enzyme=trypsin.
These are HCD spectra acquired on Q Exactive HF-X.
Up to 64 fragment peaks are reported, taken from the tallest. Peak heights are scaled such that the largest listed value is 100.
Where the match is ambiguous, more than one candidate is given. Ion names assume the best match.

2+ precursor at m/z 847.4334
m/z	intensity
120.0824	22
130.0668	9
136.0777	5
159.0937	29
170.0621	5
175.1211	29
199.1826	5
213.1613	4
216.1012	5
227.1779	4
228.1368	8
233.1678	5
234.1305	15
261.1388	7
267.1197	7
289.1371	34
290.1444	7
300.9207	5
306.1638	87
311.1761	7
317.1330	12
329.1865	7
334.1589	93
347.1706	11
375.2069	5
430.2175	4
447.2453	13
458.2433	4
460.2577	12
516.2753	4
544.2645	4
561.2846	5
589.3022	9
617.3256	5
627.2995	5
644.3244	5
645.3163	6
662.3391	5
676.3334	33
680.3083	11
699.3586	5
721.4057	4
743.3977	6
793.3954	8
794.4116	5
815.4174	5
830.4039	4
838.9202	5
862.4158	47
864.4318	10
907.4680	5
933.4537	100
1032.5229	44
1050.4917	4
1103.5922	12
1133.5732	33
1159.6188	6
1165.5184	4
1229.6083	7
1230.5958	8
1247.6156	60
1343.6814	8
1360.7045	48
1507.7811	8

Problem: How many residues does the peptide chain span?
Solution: 14 residues in total.

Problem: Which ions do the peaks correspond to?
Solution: 175.1211: y1, 347.1706: y3, 460.2577: y4, 589.3022: y5, 676.3334: y6, 862.4158: y7, 933.4537: y8, 1032.5229: y9, 1133.5732: y10, 1247.6156: y11, 1360.7045: y12, 1507.7811: y13, 334.1589: b2, 447.2453: b3, 561.2846: b4, 662.3391: b5, 1229.6083: y11-H2O, 1230.5958: y11-NH3, 1343.6814: y12-NH3, 544.2645: b4-NH3, 644.3244: b5-H2O, 645.3163: b5-NH3, 743.3977: b6-H2O, 815.4174: b7-NH3, 306.1638: a2, 838.9202: prec-NH3++, 216.1012: int(NT), 228.1368: int(IN), 311.1761: int(INT-H2O), 329.1865: int(INT), 375.2069: int(FIN), 458.2433: int(TVAW), 120.0824: imm. F, 159.0937: imm. W

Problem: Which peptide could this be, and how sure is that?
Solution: WFINTVAWSELGDR
Posterior probability: 99%
Likely also present: EGVYHIINFTAEDDAAINEFDR, 3+, precursor 847.08. Ions: 680.3083: y5, 699.3586: b6, 793.3954: y6, 864.4318: y7, 1050.4917: y9, 1165.5184: y10